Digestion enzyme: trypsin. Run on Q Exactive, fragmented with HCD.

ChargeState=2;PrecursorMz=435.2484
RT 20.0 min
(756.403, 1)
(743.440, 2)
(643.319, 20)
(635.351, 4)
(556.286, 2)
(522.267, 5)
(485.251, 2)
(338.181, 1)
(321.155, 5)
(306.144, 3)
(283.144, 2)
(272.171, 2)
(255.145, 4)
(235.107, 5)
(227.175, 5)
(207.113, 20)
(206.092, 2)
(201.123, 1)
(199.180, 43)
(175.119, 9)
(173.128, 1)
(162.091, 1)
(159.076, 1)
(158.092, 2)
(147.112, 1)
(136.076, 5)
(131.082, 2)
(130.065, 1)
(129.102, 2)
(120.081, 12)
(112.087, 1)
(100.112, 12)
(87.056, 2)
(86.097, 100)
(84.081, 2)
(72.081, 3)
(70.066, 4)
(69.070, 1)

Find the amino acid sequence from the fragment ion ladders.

Precursor m/z = 435.2484, charge = 2+, neutral mass = 868.482 Da.

Stepping through the y ions from the C-terminus, beginning from water plus a proton (19.018):
y1 175.119: +156.101 = R
y2 338.181: +163.062 = Y
y3 485.251: +147.070 = F
y4 556.286: +71.035 = A
y5 643.319: +87.033 = S
y6 756.403: +113.084 = L/I
Whole peptide (MH+) minus the last y ion: 113.09 = L/I

So the match is LISAFYR, and its mass works out to 868.481 Da. The ladders do not distinguish L from I.

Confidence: 99%
Peak identities: 86.097 L/I immonium, 199.180 a2, 643.319 y5, 120.081 F immonium, 175.119 y1, 136.076 Y immonium, 227.175 b2, 321.155 y2-NH3, 306.144 internal SAF, 485.251 y3, 158.092 y1-NH3, 556.286 y4, 131.082 internal SA-CO, 112.087 R-NH3 immonium, 201.123 internal IS, 756.403 y6, 159.076 internal SA, 338.181 y2, 173.128 internal IS-CO